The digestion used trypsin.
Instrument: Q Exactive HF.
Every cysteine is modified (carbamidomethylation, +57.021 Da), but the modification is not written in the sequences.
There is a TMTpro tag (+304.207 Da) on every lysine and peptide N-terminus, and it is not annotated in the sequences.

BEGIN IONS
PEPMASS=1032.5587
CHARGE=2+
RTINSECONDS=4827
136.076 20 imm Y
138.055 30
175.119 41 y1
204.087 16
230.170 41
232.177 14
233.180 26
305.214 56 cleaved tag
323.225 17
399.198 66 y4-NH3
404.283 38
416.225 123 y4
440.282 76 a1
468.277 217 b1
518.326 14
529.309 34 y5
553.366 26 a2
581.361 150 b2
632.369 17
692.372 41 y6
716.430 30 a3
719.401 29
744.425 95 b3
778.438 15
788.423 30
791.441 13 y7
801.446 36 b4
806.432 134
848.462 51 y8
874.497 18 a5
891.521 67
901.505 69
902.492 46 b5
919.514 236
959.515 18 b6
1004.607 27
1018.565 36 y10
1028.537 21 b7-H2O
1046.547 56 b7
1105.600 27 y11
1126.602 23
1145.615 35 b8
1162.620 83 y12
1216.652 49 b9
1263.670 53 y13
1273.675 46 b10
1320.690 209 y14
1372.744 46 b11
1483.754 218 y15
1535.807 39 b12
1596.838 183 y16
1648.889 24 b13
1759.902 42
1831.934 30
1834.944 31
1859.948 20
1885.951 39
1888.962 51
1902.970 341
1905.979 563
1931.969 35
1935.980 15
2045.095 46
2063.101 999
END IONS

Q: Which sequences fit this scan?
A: YLYGTGSVAGVYLPGSR, high

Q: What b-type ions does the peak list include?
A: b1, b2, b3, b4, b5, b6, b7, b8, b9, b10, b11, b12 and b13.

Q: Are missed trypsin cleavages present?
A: No site was missed.

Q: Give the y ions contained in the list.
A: y1, y4, y5, y6, y7, y8, y10, y11, y12, y13, y14, y15 and y16.

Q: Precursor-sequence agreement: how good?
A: Theoretical m/z 1032.5579; mass error +0.8 ppm.